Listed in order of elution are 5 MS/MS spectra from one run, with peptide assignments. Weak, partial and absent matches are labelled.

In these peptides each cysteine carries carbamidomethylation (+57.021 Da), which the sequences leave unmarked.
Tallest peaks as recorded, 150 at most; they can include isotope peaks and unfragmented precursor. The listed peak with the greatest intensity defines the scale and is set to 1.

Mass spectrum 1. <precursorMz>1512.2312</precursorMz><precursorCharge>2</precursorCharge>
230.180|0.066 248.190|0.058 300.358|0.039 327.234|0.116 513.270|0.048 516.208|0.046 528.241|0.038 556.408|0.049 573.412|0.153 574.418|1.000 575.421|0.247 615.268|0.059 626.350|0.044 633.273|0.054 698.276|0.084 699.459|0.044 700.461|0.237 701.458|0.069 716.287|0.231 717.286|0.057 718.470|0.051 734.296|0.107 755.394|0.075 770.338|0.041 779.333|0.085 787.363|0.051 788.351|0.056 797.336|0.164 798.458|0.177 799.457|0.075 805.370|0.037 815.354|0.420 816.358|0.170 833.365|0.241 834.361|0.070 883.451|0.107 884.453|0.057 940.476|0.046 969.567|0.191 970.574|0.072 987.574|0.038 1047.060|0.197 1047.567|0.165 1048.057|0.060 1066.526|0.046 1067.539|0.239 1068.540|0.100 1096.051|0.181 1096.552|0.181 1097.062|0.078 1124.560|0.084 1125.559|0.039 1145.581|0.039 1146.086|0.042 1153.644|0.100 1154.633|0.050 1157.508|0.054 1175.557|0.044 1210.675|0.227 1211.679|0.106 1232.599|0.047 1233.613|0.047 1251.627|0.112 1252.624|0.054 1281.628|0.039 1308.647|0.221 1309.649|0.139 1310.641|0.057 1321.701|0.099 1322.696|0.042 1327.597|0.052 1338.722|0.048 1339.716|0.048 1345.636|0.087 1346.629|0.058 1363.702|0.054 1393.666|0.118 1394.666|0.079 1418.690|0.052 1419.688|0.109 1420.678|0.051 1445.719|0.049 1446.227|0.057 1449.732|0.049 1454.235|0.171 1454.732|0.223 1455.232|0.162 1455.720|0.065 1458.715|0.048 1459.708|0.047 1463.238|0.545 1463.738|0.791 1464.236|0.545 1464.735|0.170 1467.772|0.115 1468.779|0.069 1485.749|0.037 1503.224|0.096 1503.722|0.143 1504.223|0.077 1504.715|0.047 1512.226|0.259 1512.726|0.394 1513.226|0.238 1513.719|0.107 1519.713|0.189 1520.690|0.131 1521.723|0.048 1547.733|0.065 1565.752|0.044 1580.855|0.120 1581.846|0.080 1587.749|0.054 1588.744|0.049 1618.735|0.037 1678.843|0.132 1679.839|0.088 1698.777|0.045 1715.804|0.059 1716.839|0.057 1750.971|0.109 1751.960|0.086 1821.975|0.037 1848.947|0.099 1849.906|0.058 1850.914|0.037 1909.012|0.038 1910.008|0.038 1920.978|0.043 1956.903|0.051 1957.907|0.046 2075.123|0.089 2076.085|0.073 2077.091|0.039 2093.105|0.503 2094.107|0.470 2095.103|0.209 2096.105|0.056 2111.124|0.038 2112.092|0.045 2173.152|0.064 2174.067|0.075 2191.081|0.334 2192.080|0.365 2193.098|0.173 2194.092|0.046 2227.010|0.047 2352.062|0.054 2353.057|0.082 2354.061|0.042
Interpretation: AESSSGGGTVPSSAGILEQGPSPGDGS(+79.97)PPK(+4.03)PK(+4.03)
Confidence in the match: 90%
Fragment ions:
- y2-18, 230.180
- y2, 248.190
- int PPK(+4.03), 327.234
- int PSSAGI, 513.270
- y5, 574.418
- y5 13C, 575.421
- y7-98, 700.461
- b9-18, 716.287
- b9-18 13C, 717.286
- b9, 734.296
- a10, 805.370
- b10-18, 815.354
- b10-18 13C, 816.358
- b10, 833.365
- b10 13C, 834.361
- y10-98, 969.567
- y10-98 13C, 970.574
- y22-98(2+), 1047.060
- y22-98(2+) 13C, 1047.567
- y10, 1067.539
- y10 13C, 1068.540
- y22(2+), 1096.051
- y22(2+) 13C, 1096.552
- y22(2+) 13C2, 1097.062
- y23(2+), 1145.581
- y23(2+) 13C, 1146.086
- y12-98, 1153.644
- b14-18, 1157.508
- y13-98, 1210.675
- y13-98 13C, 1211.679
- y12, 1251.627
- y12 13C, 1252.624
- y27(2+), 1281.628
- y13, 1308.647
- y13 13C, 1309.649
- y13 13C2, 1310.641
- b16-18, 1327.597
- y14-98, 1338.722
- y14-98 13C, 1339.716
- b16, 1345.636
- b16 13C, 1346.629
- y14-18, 1418.690
- y14-17, 1419.688
- b17, 1458.715
- b17 13C, 1459.708
- parent-98(2+), 1463.238
- parent-98(2+) 13C, 1463.738
- parent-98(2+) 13C2, 1464.236
- parent-98(2+) 13C3, 1464.735
- y15-98, 1467.772
- y15-98 13C, 1468.779
- parent-18(2+), 1503.224
- parent-18(2+) 13C, 1503.722
- parent-18(2+) 13C2, 1504.223
- parent-18(2+) 13C3, 1504.715
- parent(2+), 1512.226
- parent(2+) 13C, 1512.726
- parent(2+) 13C2, 1513.226
- parent(2+) 13C3, 1513.719
- y15-18, 1547.733
- y15, 1565.752
- y16-98, 1580.855
- y16-98 13C, 1581.846
- b18, 1587.749
- b18 13C, 1588.744
- y16, 1678.843
- y16 13C, 1679.839
- b19-17, 1698.777
- b19, 1715.804
- y18-98, 1750.971
- y18-98 13C, 1751.960
- y19-98, 1821.975
- y18, 1848.947
- y20-98, 1909.012
- y20-98 13C, 1910.008
- b22, 1956.903
- b22 13C, 1957.907
- y22-98, 2093.105
- y22-98 13C, 2094.107
- y22-98 13C2, 2095.103
- y22-98 13C3, 2096.105
- y22-17, 2174.067
- y22, 2191.081
- y22 13C, 2192.080
- y22 13C2, 2193.098
- y22 13C3, 2194.092
- b27-98, 2352.062
- b27-98 13C, 2353.057
- b27-98 13C2, 2354.061

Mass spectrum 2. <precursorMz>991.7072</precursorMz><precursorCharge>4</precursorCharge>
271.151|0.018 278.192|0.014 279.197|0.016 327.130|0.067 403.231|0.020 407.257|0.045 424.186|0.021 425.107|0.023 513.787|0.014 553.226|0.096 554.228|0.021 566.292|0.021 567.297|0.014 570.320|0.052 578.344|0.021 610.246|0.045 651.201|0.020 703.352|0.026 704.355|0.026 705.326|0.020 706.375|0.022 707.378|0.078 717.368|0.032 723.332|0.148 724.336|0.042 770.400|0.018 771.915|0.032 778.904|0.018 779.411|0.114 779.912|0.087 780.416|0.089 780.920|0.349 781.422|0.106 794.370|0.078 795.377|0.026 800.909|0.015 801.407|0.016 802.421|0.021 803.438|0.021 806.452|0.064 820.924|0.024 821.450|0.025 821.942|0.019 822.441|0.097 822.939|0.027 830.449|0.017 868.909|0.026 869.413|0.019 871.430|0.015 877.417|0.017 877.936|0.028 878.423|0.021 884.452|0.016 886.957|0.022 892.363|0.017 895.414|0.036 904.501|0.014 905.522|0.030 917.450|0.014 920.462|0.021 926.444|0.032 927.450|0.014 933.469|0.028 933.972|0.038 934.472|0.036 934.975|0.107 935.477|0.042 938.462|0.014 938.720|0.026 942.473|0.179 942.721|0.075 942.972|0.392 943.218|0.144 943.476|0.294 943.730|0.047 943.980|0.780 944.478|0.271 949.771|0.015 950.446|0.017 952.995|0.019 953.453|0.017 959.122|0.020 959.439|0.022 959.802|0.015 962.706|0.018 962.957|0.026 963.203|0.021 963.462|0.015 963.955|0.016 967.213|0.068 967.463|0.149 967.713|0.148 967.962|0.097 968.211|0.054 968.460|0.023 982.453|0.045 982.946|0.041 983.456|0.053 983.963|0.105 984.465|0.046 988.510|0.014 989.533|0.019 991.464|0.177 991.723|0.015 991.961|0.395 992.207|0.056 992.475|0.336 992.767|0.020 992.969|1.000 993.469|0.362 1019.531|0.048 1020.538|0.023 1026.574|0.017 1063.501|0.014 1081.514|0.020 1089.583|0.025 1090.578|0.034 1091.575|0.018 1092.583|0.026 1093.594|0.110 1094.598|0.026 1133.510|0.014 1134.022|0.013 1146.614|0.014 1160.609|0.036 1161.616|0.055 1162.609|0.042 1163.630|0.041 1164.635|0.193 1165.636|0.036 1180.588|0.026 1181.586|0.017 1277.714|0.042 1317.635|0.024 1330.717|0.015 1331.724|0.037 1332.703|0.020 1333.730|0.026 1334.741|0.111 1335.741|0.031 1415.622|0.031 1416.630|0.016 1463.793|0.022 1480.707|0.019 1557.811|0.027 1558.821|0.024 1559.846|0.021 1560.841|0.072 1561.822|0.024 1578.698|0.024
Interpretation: NRPPLPAGTN(+0.98)S(+79.97)KGPPDFS(+79.97)SDEEREPTPVLGSGAAAAGR
Confidence in the match: 55%
Fragment ions:
- b2, 271.151
- y12(2+), 513.787
- b5, 578.344
- y9, 717.368
- b8, 803.438
- y10, 830.449
- y18(2+), 884.452
- b9, 904.501
- y19-17(2+), 933.469
- y19-17(2+) 13C, 933.972
- y19-17(2+) 13C2, 934.472
- parent-98(4+), 967.213
- parent-98(4+) 13C, 967.463
- parent-98(4+) 13C2, 967.713
- parent-98(4+) 13C3, 967.962
- b10, 1019.531
- b10 13C, 1020.538
- y12, 1026.574
- y22-18(2+), 1133.510

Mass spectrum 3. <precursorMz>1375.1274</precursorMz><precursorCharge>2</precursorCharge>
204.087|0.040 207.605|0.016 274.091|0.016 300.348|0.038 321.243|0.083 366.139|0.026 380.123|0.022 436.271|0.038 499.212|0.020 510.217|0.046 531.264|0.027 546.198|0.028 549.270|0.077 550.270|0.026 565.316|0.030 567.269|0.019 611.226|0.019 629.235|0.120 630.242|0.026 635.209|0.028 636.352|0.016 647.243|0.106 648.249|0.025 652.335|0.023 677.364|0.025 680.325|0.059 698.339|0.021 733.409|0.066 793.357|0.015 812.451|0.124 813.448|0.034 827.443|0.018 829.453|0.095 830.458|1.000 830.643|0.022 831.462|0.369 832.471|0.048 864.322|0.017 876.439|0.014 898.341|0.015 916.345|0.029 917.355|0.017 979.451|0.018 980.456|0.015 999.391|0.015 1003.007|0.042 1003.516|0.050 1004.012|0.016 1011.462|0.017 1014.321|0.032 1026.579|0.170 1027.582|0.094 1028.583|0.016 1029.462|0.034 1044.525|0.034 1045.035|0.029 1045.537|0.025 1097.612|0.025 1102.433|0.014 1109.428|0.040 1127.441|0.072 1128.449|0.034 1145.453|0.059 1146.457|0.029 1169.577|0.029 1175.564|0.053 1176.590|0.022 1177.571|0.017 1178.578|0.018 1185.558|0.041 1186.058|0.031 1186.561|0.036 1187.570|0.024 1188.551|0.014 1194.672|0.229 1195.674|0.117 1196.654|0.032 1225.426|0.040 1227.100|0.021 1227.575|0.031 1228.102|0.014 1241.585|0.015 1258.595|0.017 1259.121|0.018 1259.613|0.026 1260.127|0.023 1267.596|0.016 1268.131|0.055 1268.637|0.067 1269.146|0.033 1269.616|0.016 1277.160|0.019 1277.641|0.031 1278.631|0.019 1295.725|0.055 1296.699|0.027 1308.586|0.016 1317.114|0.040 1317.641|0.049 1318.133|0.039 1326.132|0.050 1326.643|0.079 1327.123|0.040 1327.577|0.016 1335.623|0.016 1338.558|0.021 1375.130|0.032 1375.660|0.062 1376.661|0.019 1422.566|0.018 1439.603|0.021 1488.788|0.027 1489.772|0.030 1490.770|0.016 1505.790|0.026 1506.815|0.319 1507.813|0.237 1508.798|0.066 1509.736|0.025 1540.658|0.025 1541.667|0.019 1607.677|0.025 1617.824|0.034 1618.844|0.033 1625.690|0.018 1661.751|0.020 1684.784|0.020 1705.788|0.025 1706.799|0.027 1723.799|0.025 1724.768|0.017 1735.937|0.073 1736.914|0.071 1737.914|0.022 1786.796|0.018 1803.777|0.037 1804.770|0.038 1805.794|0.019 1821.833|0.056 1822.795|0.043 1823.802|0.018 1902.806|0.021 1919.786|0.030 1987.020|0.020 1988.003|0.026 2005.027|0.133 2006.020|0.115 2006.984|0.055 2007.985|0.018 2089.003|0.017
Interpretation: T(+79.97)PTPST(+79.97)PGDTQPNTPAPVPPAEDGIK(+4.03)
Confidence in the match: 45%
Could also be: T(+79.97)PTPS(+79.97)TPGDTQPNTPAPVPPAEDGIK(+4.03), 30%; TPT(+79.97)PST(+79.97)PGDTQPNTPAPVPPAEDGIK(+4.03), 15%; TPT(+79.97)PS(+79.97)TPGDTQPNTPAPVPPAEDGIK(+4.03), 5%
Positional isomers that this scan does not fully resolve.
Fragment ions, assuming the first:
- y3, 321.243
- b3, 380.123
- y4, 436.271
- int PGDTQ, 499.212
- b5-18, 546.198
- y5, 565.316
- int PST(+79.97)PGD, 635.209
- y6, 636.352
- b6-98, 647.243
- b6-98 13C, 648.249
- y7, 733.409
- y8-18, 812.451
- y8-18 13C, 813.448
- y8, 830.458
- y8 13C, 831.462
- y8 13C2, 832.471
- b9-98, 916.345
- b9-98 13C, 917.355
- y20(2+), 1003.007
- y20(2+) 13C, 1003.516
- y20(2+) 13C2, 1004.012
- b9, 1014.321
- y10, 1026.579
- y10 13C, 1027.582
- y10 13C2, 1028.583
- y21-98(2+), 1044.525
- y21-98(2+) 13C, 1045.035
- y21-98(2+) 13C2, 1045.537
- y11, 1097.612
- b11-98, 1145.453
- b11-98 13C, 1146.457
- y23(2+), 1185.558
- y23(2+) 13C, 1186.058
- y23(2+) 13C2, 1186.561
- y12, 1194.672
- y12 13C, 1195.674
- b11-18, 1225.426
- y24-18(2+), 1227.100
- y24-17(2+), 1227.575
- y13, 1295.725
- parent-98(2+), 1326.132
- parent-98(2+) 13C, 1326.643
- parent(2+), 1375.130
- y15-18, 1488.788
- y15-17, 1489.772
- y15-17 13C, 1490.770
- y15, 1506.815
- y15 13C, 1507.813
- y16-17, 1617.824
- b16-98, 1625.690
- y17, 1735.937
- b18-98, 1821.833
- b18, 1919.786
- y20-18, 1987.020
- y20, 2005.027
- y20 13C, 2006.020

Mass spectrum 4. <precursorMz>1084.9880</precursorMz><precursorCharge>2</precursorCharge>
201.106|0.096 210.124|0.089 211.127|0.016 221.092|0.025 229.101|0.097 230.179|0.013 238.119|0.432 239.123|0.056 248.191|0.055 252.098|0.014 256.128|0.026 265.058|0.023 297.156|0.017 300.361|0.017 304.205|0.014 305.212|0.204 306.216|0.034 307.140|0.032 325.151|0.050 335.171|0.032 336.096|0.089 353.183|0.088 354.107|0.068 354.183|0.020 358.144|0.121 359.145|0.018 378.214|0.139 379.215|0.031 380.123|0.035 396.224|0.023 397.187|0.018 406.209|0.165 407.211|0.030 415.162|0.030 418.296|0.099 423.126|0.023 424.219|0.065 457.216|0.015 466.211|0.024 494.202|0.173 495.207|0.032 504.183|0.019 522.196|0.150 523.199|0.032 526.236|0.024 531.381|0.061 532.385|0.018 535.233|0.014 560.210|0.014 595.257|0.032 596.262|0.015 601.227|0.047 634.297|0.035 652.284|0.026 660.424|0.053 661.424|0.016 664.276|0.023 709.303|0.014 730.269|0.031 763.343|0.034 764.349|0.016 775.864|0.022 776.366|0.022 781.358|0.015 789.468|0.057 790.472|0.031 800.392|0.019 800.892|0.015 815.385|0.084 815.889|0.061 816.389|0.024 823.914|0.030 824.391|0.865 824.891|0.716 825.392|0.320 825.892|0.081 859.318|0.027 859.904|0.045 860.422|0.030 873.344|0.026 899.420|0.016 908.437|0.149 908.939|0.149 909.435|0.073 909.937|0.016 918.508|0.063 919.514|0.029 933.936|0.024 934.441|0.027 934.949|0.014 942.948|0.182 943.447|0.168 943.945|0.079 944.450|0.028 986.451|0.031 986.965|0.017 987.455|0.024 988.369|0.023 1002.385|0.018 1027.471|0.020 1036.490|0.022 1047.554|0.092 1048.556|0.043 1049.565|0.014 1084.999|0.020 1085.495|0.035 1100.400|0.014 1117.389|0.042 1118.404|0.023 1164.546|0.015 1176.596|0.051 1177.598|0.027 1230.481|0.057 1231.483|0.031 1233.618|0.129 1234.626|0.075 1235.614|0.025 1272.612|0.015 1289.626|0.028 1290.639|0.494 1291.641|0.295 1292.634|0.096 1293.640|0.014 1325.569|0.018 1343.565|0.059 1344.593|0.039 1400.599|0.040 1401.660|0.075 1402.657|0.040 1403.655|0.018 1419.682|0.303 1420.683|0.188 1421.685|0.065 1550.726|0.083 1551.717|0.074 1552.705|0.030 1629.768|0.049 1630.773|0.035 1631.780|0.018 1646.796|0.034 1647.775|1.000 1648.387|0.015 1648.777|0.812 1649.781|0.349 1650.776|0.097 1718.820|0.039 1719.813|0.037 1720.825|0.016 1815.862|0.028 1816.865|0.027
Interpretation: VSS(+79.97)PAPMEGGEEEEELLGPK(+4.03)
Confidence in the match: 98%
Fragment ions:
- int PM-28, 201.106
- int PM, 229.101
- y2-18, 230.179
- y2, 248.191
- b3-98, 256.128
- int S(+79.97)P, 265.058
- y3, 305.212
- y3 13C, 306.216
- b3-18, 336.096
- b4-98, 353.183
- b3, 354.107
- b4-98 13C, 354.183
- int PME, 358.144
- int PME 13C, 359.145
- int PMEG, 415.162
- y4, 418.296
- int SS(+79.97)PA, 423.126
- b5-98, 424.219
- a5, 494.202
- a5 13C, 495.207
- b5-18, 504.183
- b5, 522.196
- b5 13C, 523.199
- int PAPME, 526.236
- y5, 531.381
- y5 13C, 532.385
- int PMEGGE, 601.227
- y6, 660.424
- y6 13C, 661.424
- y14(2+), 775.864
- y14(2+) 13C, 776.366
- b8-98, 781.358
- y7, 789.468
- y7 13C, 790.472
- y15-18(2+), 815.385
- y15-18(2+) 13C, 815.889
- y15-18(2+) 13C2, 816.389
- y15(2+), 824.391
- y15(2+) 13C, 824.891
- y15(2+) 13C2, 825.392
- y15(2+) 13C3, 825.892
- y16(2+), 859.904
- y17(2+), 908.437
- y17(2+) 13C, 908.939
- y17(2+) 13C2, 909.435
- y17(2+) 13C3, 909.937
- y8, 918.508
- y8 13C, 919.514
- y18-98(2+), 942.948
- y18-98(2+) 13C, 943.447
- y18-98(2+) 13C2, 943.945
- y18-98(2+) 13C3, 944.450
- y9, 1047.554
- y9 13C, 1048.556
- y9 13C2, 1049.565
- y10, 1176.596
- y10 13C, 1177.598
- y11, 1233.618
- y11 13C, 1234.626
- y12, 1290.639
- y12 13C, 1291.641
- y12 13C2, 1292.634
- y12 13C3, 1293.640
- y13-18, 1401.660
- y13-18 13C, 1402.657
- y13-18 13C2, 1403.655
- y13, 1419.682
- y13 13C, 1420.683
- y13 13C2, 1421.685
- y14, 1550.726
- y14 13C, 1551.717
- y15-18, 1629.768
- y15-18 13C, 1630.773
- y15-18 13C2, 1631.780
- y15, 1647.775
- y15 13C, 1648.777
- y15 13C2, 1649.781
- y15 13C3, 1650.776
- y16, 1718.820
- y16 13C, 1719.813
- y16 13C2, 1720.825
- y17, 1815.862
- y17 13C, 1816.865

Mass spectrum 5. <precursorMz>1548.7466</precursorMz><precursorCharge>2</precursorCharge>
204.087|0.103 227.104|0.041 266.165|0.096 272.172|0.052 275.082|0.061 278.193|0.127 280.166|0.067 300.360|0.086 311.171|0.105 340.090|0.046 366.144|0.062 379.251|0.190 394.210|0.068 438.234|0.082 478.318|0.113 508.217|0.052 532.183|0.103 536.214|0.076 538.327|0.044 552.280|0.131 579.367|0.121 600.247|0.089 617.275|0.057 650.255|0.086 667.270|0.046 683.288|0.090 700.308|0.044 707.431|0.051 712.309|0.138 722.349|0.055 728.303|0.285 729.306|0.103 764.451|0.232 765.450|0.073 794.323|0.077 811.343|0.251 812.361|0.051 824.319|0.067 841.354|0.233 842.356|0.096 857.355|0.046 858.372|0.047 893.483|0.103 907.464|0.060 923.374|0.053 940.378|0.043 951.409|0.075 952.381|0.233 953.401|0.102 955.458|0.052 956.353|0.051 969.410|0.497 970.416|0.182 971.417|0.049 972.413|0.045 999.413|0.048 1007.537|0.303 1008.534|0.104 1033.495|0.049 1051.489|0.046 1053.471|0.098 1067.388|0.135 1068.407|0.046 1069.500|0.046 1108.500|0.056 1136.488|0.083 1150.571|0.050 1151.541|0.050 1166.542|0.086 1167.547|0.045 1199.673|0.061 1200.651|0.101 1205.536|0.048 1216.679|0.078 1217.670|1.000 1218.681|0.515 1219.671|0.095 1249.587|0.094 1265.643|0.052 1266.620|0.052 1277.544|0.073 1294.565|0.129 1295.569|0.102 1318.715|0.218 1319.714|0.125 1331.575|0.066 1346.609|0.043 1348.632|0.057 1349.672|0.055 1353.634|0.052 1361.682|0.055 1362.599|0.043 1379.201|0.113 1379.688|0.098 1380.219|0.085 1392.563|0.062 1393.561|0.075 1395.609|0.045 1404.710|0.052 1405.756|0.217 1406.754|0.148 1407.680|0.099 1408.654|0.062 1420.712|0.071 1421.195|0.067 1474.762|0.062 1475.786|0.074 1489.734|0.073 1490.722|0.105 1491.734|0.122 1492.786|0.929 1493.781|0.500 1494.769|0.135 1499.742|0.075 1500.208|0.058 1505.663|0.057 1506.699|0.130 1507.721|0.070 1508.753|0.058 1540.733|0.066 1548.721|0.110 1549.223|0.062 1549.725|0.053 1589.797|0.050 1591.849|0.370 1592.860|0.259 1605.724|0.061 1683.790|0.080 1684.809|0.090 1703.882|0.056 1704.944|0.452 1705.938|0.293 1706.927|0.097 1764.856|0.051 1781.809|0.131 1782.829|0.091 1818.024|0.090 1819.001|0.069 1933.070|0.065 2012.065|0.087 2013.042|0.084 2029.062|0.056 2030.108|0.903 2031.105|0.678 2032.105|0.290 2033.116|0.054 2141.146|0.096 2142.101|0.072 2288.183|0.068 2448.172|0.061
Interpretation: SAT(+79.97)PVNCEQPDILVSSTPINEGQTVLDK(+4.03)
Confidence in the match: 65%
Could also be: S(+79.97)ATPVNCEQPDILVSSTPINEGQTVLDK(+4.03), 30%
Positional isomers that this scan does not fully resolve.
Fragment ions, assuming the first:
- y2, 266.165
- int NC, 275.082
- int PVN, 311.171
- b3, 340.090
- y3, 379.251
- b5-98, 438.234
- y4, 478.318
- a5, 508.217
- int NCEQ, 532.183
- b5, 536.214
- int PDILV, 538.327
- b6-98, 552.280
- y5, 579.367
- int PVNCE, 600.247
- b6, 650.255
- y6, 707.431
- b7-98, 712.309
- int PVNCEQ, 728.303
- int PVNCEQ 13C, 729.306
- y7, 764.451
- y7 13C, 765.450
- b8-98, 841.354
- b8-98 13C, 842.356
- y8, 893.483
- b9-98, 969.410
- b9-98 13C, 970.416
- b9-98 13C2, 971.417
- b9-98 13C3, 972.413
- y9, 1007.537
- y9 13C, 1008.534
- b9, 1067.388
- y11-18, 1199.673
- y11-17, 1200.651
- y11, 1217.670
- y11 13C, 1218.681
- b12-98, 1294.565
- b12-98 13C, 1295.569
- y12, 1318.715
- y12 13C, 1319.714
- y25(2+), 1379.201
- b12, 1392.563
- b12 13C, 1393.561
- y13, 1405.756
- y13 13C, 1406.754
- b13-98, 1407.680
- y26-98(2+), 1420.712
- y14-18, 1474.762
- y14, 1492.786
- y14 13C, 1493.781
- parent-98(2+), 1499.742
- b13, 1505.663
- y15, 1591.849
- y15 13C, 1592.860
- y16, 1704.944
- y16 13C, 1705.938
- y16 13C2, 1706.927
- y17, 1818.024
- y18, 1933.070
- y19-18, 2012.065
- y19, 2030.108
- y19 13C, 2031.105
- y19 13C2, 2032.105
- y19 13C3, 2033.116
- y20-17, 2141.146

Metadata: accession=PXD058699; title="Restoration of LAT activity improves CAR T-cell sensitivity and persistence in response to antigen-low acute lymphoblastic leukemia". Sample organism: Homo sapiens. The study asks why CD22BBz CAR T-cells respond poorly to antigen-low leukemia, using SILAC phosphoproteomics. CD22BBz CAR Jurkat cells were co-incubated for 15 minutes with NALM6 cells expressing wild-type or low CD22. Heavy and light CAR-Jurkat cells were mixed per replicate, with label-flip in two of four replicates. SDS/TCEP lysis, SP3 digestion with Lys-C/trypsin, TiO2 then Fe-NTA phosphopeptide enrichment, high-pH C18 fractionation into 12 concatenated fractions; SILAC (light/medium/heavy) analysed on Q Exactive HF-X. Sample conditions: strain: Jurkat (CD22BBz CAR clone) co-incubated with NALM6; material: cells; time: 15 min co-incubation; extract: phosphopeptides (TiO2 and Fe-NTA enrichment); fraction: high pH fraction 11. enzyme=trypsin. The peptide ions were fragmented by HCD; the mass spectrometer was Q Exactive HF-X.